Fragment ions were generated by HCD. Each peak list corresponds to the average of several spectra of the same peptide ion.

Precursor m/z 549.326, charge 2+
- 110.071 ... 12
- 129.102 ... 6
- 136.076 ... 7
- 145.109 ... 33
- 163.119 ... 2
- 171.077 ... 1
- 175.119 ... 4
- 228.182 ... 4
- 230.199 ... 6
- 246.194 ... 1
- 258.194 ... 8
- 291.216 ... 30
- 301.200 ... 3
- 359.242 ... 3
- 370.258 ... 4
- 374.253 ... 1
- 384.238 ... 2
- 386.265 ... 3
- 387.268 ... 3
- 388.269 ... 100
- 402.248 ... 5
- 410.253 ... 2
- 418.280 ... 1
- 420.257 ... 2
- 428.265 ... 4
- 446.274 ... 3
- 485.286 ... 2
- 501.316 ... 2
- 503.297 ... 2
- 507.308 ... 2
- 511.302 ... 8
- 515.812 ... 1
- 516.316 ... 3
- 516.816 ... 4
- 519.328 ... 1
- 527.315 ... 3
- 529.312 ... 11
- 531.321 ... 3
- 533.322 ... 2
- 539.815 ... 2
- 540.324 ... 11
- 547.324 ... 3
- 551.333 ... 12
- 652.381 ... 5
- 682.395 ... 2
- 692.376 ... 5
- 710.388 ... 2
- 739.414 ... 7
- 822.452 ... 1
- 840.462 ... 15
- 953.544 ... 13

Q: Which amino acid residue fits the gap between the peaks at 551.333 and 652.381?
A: Here the gap is 101.048, a match for threonine (T) with its residue mass of 101.048.

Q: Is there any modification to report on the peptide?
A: Yes. Modification entry: an iTRAQ 4-plex tag on the N-terminus and an iTRAQ 4-plex tag on K7.

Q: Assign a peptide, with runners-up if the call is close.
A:
#1 [+144.1021]-LTSTYPK[+144.1021] (0.99)

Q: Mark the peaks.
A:
* 291.216 = y1
* 388.269 = y2
* 551.333 = y3
* 652.381 = y4
* 739.414 = y5
* 840.462 = y6
* 258.194 = b1
* 359.242 = b2
* 446.274 = b3
* 547.324 = b4
* 710.388 = b5
* 370.258 = y2-H2O
* 533.322 = y3-H2O
* 822.452 = y6-H2O
* 428.265 = b3-H2O
* 529.312 = b4-H2O
* 692.376 = b5-H2O
* 230.199 = a1
* 418.280 = a3
* 519.328 = a4
* 682.395 = a5
* 540.324 = precursor-H2O++
* 136.076 = Y immonium
* 145.109 = tag ion

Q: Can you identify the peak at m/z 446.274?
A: At m/z 446.274: b3, corresponding to the first 3 residues (LTS), charge 1+.

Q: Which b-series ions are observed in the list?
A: b1, b2, b3, b4 and b5.

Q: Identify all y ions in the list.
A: y1, y2, y3, y4, y5 and y6.